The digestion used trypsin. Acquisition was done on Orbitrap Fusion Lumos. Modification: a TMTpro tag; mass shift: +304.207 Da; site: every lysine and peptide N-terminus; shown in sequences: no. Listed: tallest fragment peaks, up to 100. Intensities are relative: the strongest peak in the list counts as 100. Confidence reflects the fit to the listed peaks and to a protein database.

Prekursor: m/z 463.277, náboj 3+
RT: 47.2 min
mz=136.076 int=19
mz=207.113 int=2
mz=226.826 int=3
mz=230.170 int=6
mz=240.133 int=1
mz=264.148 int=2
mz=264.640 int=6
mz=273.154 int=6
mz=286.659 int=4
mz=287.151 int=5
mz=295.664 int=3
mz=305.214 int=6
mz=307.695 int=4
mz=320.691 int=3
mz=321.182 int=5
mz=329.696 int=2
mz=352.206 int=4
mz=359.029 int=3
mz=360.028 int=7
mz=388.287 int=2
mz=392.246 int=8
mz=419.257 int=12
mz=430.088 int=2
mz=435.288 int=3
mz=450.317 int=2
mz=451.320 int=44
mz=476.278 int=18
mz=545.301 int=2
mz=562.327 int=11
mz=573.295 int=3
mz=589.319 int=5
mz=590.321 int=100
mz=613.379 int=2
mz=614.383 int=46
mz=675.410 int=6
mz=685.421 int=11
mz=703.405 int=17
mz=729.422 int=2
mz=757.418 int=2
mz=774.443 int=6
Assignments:
* 590.32 = b3
* 614.38 = y2
* 451.32 = y1
* 136.08 = imm. Y
* 476.28 = b2
* 703.41 = b4
* 419.26 = b1
* 562.33 = a3
* 685.42 = y3
* 675.41 = a4
* 774.44 = b5
* 305.21 = whole tag
* 307.70 = y2^2
* 573.30 = b3-NH3
* 757.42 = b5-NH3
Call: NGNLAYK (prob. 0.99)
Mods: only the fixed ones
Bonds covered: 6 of 6
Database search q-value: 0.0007
Neutral mass: 1386.809 Da
Residues the ladder does not order: none